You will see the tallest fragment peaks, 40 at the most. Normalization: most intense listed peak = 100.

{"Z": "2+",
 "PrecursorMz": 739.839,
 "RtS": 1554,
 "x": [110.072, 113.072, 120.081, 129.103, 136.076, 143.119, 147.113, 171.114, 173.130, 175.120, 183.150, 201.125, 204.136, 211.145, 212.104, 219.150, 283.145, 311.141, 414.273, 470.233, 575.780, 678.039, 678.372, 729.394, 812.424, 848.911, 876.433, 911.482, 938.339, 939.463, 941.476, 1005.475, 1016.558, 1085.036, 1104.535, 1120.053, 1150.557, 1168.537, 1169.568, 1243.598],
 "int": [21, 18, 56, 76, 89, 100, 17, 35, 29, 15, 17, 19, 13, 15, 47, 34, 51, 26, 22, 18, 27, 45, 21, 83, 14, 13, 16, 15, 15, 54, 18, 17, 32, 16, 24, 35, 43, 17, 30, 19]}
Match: YFYEM(+15.99)PENTIR
Est. probability: 99%
Close rivals: -
Modified residues: oxidation on M5
Molecular formula: C67H95N15O21S
Calculated monoisotopic mass: 1477.6548 Da
Backbone bonds with an ion: 5 of 10
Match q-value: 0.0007
From protein: Menaquinol oxidoreductase (C3Y92_18540, A0A4P6HUG8)
Protein positions: 423-433
Precursor neutral mass: 1477.663 Da
Residues the ladder does not order: Y1-F2, P6-I10
Peak labels: 175.120: y1; 729.394: y6; 876.433: y7; 1005.475: y8; 1168.537: y9; 311.141: b2; 941.476: y8-CH4SO; 1104.535: y9-CH4SO; 283.145: a2; 120.081: immonium F; 136.076: immonium Y

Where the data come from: Sample conditions: material: cells; genotype: wild type; treatment: electron donor: methanol; dose: 20 mM; medium: sulfate basal medium with cobalt and vitamin B12; time: mid-exponential phase. Proteolysis: trypsin. Run on Orbitrap Exploris 480, fragmented with HCD.